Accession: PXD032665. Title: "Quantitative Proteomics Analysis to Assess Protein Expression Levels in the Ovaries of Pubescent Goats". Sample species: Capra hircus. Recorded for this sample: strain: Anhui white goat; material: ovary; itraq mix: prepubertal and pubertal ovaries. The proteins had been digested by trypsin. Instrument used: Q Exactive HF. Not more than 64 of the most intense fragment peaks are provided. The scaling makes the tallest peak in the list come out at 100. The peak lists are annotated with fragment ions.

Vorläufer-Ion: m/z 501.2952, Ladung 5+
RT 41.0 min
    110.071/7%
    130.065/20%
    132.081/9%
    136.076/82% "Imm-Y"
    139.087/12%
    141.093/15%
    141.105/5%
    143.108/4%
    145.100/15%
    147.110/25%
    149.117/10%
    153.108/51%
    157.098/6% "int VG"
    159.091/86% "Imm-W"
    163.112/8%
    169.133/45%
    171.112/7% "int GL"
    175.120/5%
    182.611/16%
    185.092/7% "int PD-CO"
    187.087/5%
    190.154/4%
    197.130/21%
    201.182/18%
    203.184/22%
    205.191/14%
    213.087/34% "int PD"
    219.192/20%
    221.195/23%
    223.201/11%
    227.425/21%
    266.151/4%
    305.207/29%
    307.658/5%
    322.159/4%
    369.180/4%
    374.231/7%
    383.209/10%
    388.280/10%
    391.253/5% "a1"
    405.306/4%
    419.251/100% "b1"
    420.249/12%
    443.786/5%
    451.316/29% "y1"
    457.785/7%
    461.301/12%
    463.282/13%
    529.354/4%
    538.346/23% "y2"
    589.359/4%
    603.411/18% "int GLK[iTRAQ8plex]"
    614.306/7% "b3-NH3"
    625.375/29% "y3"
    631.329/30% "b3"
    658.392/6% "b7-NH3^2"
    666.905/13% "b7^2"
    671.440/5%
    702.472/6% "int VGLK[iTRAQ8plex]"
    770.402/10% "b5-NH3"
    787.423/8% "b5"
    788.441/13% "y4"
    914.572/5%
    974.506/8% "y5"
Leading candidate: [iTRAQ8plex]-NPDVGLK[iTRAQ8plex]PVWYSSK[iTRAQ8plex] 0.99
Mods: an iTRAQ 8-plex tag on the N-terminus, an iTRAQ 8-plex tag on K7 and an iTRAQ 8-plex tag on K14 | Formula: C95[13C]21H184N27[15N]3O30 | Monoisotopic mass: 2501.4410 Da | Matched intensity: 49% | Bond coverage: 9 of 13 | Protein: Bifunctional glutamate/proline--tRNA ligase (EPRS1, A0A452FIH7) | Protein positions: 543-556 | Protein's organism: Capra hircus | Residues the ladder does not order: P2-D3, V4-G5, L6-K7, P8-V9